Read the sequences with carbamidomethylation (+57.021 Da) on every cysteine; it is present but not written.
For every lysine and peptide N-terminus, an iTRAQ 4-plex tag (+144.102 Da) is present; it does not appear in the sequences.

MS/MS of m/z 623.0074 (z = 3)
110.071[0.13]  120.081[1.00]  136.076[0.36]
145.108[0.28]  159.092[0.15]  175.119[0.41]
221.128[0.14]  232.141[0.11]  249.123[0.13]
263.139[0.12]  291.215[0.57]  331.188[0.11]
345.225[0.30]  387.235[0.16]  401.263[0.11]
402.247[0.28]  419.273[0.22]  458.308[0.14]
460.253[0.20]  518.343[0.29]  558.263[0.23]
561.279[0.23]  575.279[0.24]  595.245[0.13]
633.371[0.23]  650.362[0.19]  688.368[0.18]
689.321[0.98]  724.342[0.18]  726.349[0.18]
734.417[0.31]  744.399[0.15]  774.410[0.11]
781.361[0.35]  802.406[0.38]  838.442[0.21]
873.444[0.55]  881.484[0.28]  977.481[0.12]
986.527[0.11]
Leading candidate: SIN(deam)DNIAIFTDVQK, probability 99%
Modifications: deamidation on N3; Elemental formula: C77[13C]6H135N19[15N]2O27; Calculated monoisotopic mass: 1865.9978 Da; Share of listed intensity explained: 65%; Bonds covered: 13 of 13; Source protein: Cytoskeleton-associated protein 4 (Ckap4, Q8BMK4); Position in protein: 226-239; Precursor neutral mass: 1866.000 Da; Residues whose order the peaks leave open: none
Fragment assignments: 120.081 F immonium, 145.108 whole tag, 221.128 internal-FT-CO, 232.141 b1, 249.123 internal-FT, 291.215 y1, 345.225 b2, 401.263 y2-H2O, 402.247 y2-NH3, 419.273 y2, 460.253 b3, 518.343 y3, 575.279 b4, 633.371 y4, 689.321 b5, 734.417 y5, 774.410 a6, 802.406 b6, 873.444 b7, 881.484 y6, 986.527 b8

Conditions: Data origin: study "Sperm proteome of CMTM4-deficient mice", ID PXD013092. The sample comes from Mus musculus. Sample conditions: material: sperm; itraq mix: Cmtm4 knockout and wild type. The protein sample was treated with trypsin for digestion. Data acquired on Q Exactive.